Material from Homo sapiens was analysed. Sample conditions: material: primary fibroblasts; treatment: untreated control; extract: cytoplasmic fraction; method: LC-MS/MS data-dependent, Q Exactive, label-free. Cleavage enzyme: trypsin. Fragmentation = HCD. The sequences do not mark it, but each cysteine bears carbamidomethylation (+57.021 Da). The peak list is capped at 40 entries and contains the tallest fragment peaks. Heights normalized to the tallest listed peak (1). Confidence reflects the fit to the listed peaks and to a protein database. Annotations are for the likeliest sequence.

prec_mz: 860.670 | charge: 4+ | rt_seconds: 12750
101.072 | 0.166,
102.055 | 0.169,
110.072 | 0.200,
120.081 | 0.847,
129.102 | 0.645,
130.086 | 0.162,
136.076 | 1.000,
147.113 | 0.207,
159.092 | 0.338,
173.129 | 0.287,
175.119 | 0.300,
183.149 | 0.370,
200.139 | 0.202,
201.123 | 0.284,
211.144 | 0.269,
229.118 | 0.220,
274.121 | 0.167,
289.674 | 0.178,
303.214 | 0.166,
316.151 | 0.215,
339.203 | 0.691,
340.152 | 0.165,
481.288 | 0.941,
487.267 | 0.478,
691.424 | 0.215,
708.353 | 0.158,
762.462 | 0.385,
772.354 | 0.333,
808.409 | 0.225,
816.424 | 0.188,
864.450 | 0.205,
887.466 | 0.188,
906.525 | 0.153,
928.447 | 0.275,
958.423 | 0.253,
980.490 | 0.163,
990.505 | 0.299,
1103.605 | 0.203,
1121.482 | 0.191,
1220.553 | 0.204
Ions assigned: y1 175.119 | y2 303.214 | y8 990.505 | b4 481.288 | b5++ 289.674 | b6 691.424 | b7 762.462 | b9 906.525 | internal PL-CO 183.149 | internal VE-CO 201.123 | internal PL 211.144 | internal VE 229.118 | internal SW 274.121 | imm Q 101.072 | imm E 102.055 | imm F 120.081 | imm Y 136.076 | imm W 159.092
Peptide: RPLNPLASGQGTSEEN[Deamidated]TFYSWLEGLCVEKR [low] / RPLNPLASGQ[Deamidated]GTSEENTFYSWLEGLCVEKR [very low] / RPLNPLASGQGTSEENTFYSWLEGLCVEKR as its M+1 isotope [very low]
Protein match: ERO1-like protein alpha (ERO1A, Q96HE7)
Protein's organism: Homo sapiens
Neutral mass: 3438.651 Da